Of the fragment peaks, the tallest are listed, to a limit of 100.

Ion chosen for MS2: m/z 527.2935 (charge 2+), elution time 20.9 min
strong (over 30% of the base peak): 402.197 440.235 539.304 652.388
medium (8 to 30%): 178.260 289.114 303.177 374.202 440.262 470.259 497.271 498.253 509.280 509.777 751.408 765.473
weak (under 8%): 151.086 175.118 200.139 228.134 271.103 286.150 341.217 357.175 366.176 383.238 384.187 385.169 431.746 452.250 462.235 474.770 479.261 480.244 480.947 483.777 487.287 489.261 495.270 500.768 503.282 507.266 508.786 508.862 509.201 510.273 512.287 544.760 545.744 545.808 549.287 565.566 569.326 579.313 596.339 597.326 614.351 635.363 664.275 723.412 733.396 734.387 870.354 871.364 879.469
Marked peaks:
175.118: y1
303.177: y2
440.235: y3
539.304: y4
652.388: y5
765.473: y6
383.238: y6^2
440.262: y7^2
483.777: y8^2
289.114: b3
402.197: b4
614.351: b6
751.408: b7
879.469: b8
286.150: y2-NH3
635.363: y5-NH3
431.746: y7-NH3^2
474.770: y8-H2O^2
271.103: b3-H2O
384.187: b4-H2O
385.169: b4-NH3
497.271: b5-H2O
498.253: b5-NH3
596.339: b6-H2O
597.326: b6-NH3
733.396: b7-H2O
734.387: b7-NH3
374.202: a4
723.412: a7
200.139: internal NL-CO
228.134: internal NL
341.217: internal NLI
Leading candidate: SSNLIVHQR
Match confidence: weak
Competing matches: SSNLLVHQR (weak)
The sequence fits with Ile and with Leu.

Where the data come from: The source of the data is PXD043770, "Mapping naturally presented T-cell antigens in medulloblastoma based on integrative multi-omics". The sample material stems from Homo sapiens. Sample conditions: material: brain tumor tissue; clinical group: medulloblastoma; extract: HLA class I immunoprecipitation (W6/32). Prep note: protease digestion skipped. The measurements used Orbitrap Fusion Lumos as the mass spectrometer and CID for fragmentation.